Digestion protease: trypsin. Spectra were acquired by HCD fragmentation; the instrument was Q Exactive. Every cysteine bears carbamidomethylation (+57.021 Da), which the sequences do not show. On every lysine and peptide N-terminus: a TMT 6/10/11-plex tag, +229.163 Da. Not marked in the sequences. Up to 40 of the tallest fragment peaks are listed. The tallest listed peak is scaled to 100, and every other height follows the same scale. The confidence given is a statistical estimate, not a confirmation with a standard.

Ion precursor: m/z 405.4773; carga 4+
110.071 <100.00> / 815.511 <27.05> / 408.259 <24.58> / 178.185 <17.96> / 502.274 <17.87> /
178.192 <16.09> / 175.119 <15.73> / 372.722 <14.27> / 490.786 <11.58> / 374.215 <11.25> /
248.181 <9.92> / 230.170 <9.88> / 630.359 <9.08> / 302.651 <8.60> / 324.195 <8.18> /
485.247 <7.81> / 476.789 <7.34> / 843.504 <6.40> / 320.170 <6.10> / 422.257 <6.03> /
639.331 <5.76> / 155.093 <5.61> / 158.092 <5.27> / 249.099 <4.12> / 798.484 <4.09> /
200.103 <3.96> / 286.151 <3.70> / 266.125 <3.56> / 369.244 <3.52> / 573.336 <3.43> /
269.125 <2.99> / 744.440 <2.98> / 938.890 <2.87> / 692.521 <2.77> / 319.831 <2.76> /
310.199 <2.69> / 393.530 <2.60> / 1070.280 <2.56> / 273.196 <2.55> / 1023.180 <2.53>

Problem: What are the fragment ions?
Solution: 175.119 -> y1 | 374.215 -> y3 | 502.274 -> y4 | 639.331 -> y5 | 320.170 -> y5^2+ | 324.195 -> b4^2+ | 744.440 -> b5 | 372.722 -> b5^2+ | 843.504 -> b6 | 422.257 -> b6^2+ | 490.786 -> b7^2+ | 158.092 -> y1-NH3 | 286.151 -> y2-NH3 | 485.247 -> y4-NH3 | 573.336 -> b3-NH3 | 630.359 -> b4-NH3 | 815.511 -> a6 | 200.103 -> int QA | 266.125 -> int HQ | 110.071 -> imm H | 230.170 -> tag ion

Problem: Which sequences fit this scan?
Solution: RFGGPVHHQAQR [high]

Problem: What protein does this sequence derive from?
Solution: ELAV-like protein 1 (ELAVL1, Q15717), residues 206 to 217.

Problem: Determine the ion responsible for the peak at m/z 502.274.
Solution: m/z 502.274 is y4: the last 4 residues (QAQR), charge 1+.

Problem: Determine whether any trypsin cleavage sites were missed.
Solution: Yes, 1; the enzyme did not cut after R1.

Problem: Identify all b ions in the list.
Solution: b4, b5, b6 and b7.